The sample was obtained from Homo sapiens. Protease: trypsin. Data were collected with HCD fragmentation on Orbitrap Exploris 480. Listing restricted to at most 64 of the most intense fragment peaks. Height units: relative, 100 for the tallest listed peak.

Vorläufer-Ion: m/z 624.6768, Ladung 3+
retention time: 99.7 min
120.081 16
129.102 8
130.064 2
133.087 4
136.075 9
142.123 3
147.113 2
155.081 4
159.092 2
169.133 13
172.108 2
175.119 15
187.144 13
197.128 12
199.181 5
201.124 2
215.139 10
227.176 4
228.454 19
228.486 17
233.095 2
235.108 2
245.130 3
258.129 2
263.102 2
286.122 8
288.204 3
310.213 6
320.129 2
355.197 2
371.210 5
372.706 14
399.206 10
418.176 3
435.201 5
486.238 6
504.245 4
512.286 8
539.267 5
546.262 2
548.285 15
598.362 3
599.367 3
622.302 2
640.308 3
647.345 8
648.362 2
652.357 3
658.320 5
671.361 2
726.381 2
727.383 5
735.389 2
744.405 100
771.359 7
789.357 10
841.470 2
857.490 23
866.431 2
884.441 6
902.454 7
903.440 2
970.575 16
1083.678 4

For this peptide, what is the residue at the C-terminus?
It is arginine (R).

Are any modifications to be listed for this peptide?
No modifications to list.

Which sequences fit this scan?
  ITMSAPGMILLPVIMER (99%)

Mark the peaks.
155.081 is PG internal, 175.119 is y1, 187.144 is a2, 197.128 is b2-H2O, 199.181 is IL-CO internal, 215.139 is b2, 227.176 is IL internal, 233.095 is TM internal, 245.130 is MI internal, 286.122 is PGM internal, 310.213 is LPV internal, 320.129 is TMS internal, 372.706 is y6 2+, 399.206 is PGMI internal, 418.176 is y3-NH3, 435.201 is y3, 486.238 is b5-H2O, 504.245 is b5, 512.286 is PGMIL internal, 548.285 is y4, 640.308 is b7-H2O, 647.345 is y5, 658.320 is b7, 727.383 is y6-NH3, 744.405 is y6, 771.359 is b8-H2O, 789.357 is b8, 857.490 is y7, 884.441 is b9-H2O, 902.454 is b9, 970.575 is y8

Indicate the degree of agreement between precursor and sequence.
The calculated m/z is 624.6767, so the error is +0.2 ppm.